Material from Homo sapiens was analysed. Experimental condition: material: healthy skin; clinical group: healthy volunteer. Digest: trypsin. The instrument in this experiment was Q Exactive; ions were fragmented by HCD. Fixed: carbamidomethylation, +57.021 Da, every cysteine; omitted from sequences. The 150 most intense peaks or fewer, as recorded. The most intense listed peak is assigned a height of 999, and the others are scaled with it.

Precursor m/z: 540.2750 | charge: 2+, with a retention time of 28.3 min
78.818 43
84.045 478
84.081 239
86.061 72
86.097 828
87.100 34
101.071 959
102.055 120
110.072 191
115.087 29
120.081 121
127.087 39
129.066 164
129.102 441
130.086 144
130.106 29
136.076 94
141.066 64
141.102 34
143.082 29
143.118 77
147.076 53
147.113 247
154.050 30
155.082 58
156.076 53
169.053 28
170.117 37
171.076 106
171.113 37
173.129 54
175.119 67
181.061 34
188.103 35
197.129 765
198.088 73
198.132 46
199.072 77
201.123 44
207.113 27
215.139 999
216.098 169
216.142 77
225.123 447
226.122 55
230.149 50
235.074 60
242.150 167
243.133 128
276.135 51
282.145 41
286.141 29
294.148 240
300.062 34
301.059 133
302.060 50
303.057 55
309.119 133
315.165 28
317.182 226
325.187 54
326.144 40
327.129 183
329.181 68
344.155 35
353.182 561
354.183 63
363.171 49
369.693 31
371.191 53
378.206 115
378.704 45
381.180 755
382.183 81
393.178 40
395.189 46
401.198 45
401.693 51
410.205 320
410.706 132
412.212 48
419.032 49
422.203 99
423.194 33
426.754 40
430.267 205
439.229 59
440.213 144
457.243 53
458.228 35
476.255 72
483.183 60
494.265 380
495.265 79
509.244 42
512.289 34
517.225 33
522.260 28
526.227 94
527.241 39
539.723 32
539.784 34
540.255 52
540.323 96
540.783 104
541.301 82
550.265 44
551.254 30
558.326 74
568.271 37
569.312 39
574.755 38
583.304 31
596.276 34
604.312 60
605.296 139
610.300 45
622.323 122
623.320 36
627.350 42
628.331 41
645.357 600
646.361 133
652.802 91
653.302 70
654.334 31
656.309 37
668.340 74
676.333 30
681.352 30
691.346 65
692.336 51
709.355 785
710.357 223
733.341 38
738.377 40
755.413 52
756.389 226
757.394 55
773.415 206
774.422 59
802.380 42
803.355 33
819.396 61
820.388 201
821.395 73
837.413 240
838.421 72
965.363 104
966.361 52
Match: ELQSQLSM[Oxidation]K
Match confidence: confident, 99%
Other candidates: none found
Modifications: oxidation on M8 | Calculated mass: 1078.5329 Da | Neutral mass: 1078.535 Da | Specificity: one end was not made by the enzyme | Residues the ladder does not order: E1-L2
Matched peaks:
147.113: y(1)+
294.148: y(2)+
381.180: y(3)+
494.265: y(4)+
622.323: y(5)+
709.355: y(6)+
837.413: y(7)+
243.133: b(2)+
371.191: b(3)+
458.228: b(4)+
129.102: y(1)-H2O+
130.086: y(1)-NH3+
230.149: y(2)-CH4SO+
276.135: y(2)-H2O+
317.182: y(3)-CH4SO+
363.171: y(3)-H2O+
430.267: y(4)-CH4SO+
476.255: y(4)-H2O+
558.326: y(5)-CH4SO+
604.312: y(5)-H2O+
605.296: y(5)-NH3+
645.357: y(6)-CH4SO+
691.346: y(6)-H2O+
773.415: y(7)-CH4SO+
819.396: y(7)-H2O+
820.388: y(7)-NH3+
410.205: y(7)-H2O++
225.123: b(2)-H2O+
353.182: b(3)-H2O+
440.213: b(4)-H2O+
568.271: b(5)-H2O+
681.352: b(6)-H2O+
102.055: a(1)+
215.139: a(2)+
173.129: int. LS-CO
188.103: int. QS-CO
198.088: int. QS-H2O
201.123: int. LS
216.098: int. QS
235.074: int. SM[Oxidation]
242.150: int. LQ
326.144: int. QSQ-H2O
329.181: int. LQS
344.155: int. QSQ
457.243: int. LQSQ
84.045: E-H2O immonium
84.081: K-NH3 immonium
86.097: L/I immonium
101.071: Q immonium
87.100: L/I immonium iso1
130.106: y(1)-H2O+ iso1
216.142: a(2)+ iso1
354.183: b(3)-H2O+ iso1
382.183: y(3)+ iso1
410.706: y(7)-H2O++ iso1
495.265: y(4)+ iso1
646.361: y(6)-CH4SO+ iso1
710.357: y(6)+ iso1
774.422: y(7)-CH4SO+ iso1
821.395: y(7)-NH3+ iso1
838.421: y(7)+ iso1